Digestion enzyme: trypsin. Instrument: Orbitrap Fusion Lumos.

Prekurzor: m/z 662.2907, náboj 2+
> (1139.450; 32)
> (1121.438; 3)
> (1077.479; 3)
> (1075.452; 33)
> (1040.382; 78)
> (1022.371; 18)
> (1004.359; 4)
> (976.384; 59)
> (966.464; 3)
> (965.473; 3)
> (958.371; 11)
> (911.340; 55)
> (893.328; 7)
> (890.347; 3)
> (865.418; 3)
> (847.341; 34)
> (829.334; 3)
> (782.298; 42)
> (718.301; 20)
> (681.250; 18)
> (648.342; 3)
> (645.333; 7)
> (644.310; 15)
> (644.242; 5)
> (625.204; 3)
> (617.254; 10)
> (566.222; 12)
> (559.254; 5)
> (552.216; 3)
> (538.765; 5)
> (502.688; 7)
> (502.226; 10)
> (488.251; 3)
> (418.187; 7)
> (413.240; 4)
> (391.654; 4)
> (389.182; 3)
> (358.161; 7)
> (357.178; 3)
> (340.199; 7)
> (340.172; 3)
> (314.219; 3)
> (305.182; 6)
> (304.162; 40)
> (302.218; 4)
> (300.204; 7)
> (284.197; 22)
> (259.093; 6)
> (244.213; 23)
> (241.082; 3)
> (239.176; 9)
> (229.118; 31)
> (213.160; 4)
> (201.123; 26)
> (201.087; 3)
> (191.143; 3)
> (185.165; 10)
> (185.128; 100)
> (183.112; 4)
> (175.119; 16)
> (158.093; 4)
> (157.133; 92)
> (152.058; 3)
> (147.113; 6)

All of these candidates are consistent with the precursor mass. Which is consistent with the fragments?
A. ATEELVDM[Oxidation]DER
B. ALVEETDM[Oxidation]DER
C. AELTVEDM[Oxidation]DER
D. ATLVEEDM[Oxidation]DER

(B)

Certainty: 99%
Explained peaks: 175.119 [y1], 304.162 [y2], 566.222 [y4], 681.250 [y5], 782.298 [y6], 391.654 [y6++], 911.340 [y7], 1040.382 [y8], 1139.450 [y9], 185.128 [b2], 284.197 [b3], 413.240 [b4], 158.093 [y1-NH3], 502.226 [y4-CH4SO], 617.254 [y5-CH4SO], 718.301 [y6-CH4SO], 847.341 [y7-CH4SO], 893.328 [y7-H2O], 976.384 [y8-CH4SO], 1022.371 [y8-H2O], 1075.452 [y9-CH4SO], 1121.438 [y9-H2O], 157.133 [a2], 185.165 [int LV-CO], 201.123 [int VE-CO], 213.160 [int LV], 229.118 [int VE], 241.082 [int EE-H2O], 259.093 [int EE], 358.161 [int VEE]